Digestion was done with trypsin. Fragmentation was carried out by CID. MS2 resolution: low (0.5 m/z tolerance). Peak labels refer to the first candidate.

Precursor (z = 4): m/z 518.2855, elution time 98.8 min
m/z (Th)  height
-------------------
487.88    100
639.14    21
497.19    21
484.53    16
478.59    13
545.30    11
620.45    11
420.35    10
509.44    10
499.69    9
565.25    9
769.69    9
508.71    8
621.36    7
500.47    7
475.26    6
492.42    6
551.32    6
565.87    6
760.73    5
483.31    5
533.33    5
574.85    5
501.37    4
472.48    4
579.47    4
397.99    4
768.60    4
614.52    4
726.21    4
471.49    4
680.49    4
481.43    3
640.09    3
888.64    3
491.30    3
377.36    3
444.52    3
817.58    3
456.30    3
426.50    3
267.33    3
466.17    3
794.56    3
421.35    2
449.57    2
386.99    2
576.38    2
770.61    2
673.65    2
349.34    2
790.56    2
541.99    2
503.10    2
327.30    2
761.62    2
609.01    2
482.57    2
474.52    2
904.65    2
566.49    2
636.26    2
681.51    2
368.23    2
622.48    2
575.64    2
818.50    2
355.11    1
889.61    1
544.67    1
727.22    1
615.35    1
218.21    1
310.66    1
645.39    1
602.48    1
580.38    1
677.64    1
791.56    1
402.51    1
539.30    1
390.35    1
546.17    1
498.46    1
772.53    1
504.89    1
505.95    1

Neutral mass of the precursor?
From (m/z − 1.00728) × 4 we get 2069.113 Da.

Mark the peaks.
y4 = 420.35, y5 +L = 533.33, y6 +S = 620.45, y7 +C[Propionamide] = 794.56, b10 2+ = 565.25, b11 2+ +F = 639.14, b12 2+ +C[Propionamide] = 726.21, b13 2+ +S = 769.69, b5-H2O = 579.47, b4 or b12 3+ = 484.53, y4 isotope = 421.35, b5-H2O isotope = 580.38

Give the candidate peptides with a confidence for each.
VRVELLHNPAFC[Propionamide]SLATTK
Match probability: 90%

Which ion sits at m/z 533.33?
mz=533.33; ion=y5; description=the last 5 residues (LATTK), charge 1+

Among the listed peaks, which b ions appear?
b10, b11, b12 and b13.